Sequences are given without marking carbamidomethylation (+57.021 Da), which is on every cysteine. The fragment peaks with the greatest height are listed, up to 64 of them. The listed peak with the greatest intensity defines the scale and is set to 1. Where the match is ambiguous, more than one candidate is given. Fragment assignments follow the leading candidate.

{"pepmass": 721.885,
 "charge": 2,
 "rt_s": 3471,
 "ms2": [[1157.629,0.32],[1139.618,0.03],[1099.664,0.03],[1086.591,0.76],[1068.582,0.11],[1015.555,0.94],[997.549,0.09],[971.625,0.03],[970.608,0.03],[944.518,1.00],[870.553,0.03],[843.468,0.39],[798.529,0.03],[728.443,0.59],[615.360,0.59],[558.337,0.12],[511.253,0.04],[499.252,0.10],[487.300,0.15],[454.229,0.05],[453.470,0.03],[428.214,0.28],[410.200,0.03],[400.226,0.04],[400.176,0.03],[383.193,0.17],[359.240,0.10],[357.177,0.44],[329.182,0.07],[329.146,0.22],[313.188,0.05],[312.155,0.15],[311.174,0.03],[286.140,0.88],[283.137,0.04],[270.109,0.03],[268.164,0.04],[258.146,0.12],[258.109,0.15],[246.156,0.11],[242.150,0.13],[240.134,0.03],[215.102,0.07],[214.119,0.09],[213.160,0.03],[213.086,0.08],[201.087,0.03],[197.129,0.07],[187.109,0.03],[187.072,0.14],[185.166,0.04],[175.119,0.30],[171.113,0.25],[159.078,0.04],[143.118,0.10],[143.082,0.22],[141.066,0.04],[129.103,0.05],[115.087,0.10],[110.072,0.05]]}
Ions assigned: 175.119 (y1 +R); 246.156 (y2 +A); 359.240 (y3 +L); 487.300 (y4 +Q); 558.337 (y5 +A); 615.360 (y6 +G); 728.443 (y7 +L); 843.468 (y8 +D); 944.518 (y9 +T); 1015.555 (y10 +A); 1086.591 (y11 +A); 1157.629 (y12 +A); 187.072 (b2 +AD); 286.140 (b3 +V); 357.177 (b4 +A); 428.214 (b5 +A); 499.252 (b6 +A); 997.549 (y10-H2O); 1068.582 (y11-H2O); 1139.618 (y12-H2O); 410.200 (b5-H2O); 159.078 (a2); 258.146 (a3); 329.182 (a4); 115.087 (internal AA-CO); 143.082 (internal AA); 143.118 (internal VA-CO); 171.113 (internal VA); 187.109 (internal DV-CO); 214.119 (internal AAA); 215.102 (internal DV); 242.150 (internal QL); 313.188 (internal AQL)
Peptide: ADVAAATDLGAQLAR
Posterior probability: 99%
Explained intensity: 85%; Bond coverage: 13 of 14; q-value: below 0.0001; Neutral mass: 1441.755 Da

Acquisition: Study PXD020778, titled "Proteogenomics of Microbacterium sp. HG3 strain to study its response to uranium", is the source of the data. Sample from Microbacterium sp. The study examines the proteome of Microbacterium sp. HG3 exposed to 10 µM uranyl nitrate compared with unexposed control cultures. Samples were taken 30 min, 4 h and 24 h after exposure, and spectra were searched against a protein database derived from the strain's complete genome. The sample: strain: HG3. Proteins were subjected to digestion with trypsin. Acquisition was done on Q Exactive HF.